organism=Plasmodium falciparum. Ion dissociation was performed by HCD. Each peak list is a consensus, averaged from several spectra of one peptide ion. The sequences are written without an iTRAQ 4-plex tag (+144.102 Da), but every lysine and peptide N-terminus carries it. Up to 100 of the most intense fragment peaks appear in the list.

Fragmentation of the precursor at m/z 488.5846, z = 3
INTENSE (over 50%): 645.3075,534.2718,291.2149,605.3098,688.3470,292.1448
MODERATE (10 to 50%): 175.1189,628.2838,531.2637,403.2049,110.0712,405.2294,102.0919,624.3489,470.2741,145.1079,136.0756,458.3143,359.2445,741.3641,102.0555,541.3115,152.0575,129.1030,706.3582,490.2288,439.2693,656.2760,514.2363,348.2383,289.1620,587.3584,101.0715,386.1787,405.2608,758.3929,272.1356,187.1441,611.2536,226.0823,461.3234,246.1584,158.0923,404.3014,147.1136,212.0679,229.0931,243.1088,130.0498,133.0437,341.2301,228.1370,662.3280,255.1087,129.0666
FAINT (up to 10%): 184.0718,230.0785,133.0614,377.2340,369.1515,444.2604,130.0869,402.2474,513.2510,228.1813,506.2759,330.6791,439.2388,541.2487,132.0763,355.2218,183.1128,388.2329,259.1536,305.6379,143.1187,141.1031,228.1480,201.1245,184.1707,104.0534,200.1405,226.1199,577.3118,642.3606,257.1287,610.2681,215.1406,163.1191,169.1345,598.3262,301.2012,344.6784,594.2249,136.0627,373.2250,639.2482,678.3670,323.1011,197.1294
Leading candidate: M[Oxidation]IEATLNQNNR
Chance of being right: 99%
PTMs: oxidation on M1; Elemental formula: C56[13C]3H102N19[15N]O21S; Order not shown by the fragments: none
Ions assigned:
101.0715  imm(Q)
102.0555  imm(E)
104.0534  imm(M)
145.1079  cleaved tag
158.0923  y1-NH3+
175.1189  y1+
187.1441  internal-TL-CO
197.1294  internal-TL-H2O
200.1405  internal-LN-CO
215.1406  internal-TL
228.1370  internal-LN
229.0931  internal-NN
243.1088  internal-NQ
272.1356  y2-NH3+
289.1620  y2+
292.1448  b1+
341.2301  b2-CH4SO+
377.2340  a2+
386.1787  y3-NH3+
403.2049  y3+
405.2294  b2+
470.2741  b3-CH4SO+
506.2759  a3+
513.2510  y4-H2O+
514.2363  y4-NH3+
531.2637  y4+
534.2718  b3+
541.3115  b4-CH4SO+
577.3118  a4+
605.3098  b4+
628.2838  y5-NH3+
642.3606  b5-CH4SO+
645.3075  y5+
678.3670  a5+
688.3470  b5-H2O+
706.3582  b5+
741.3641  y6-NH3+
758.3929  y6+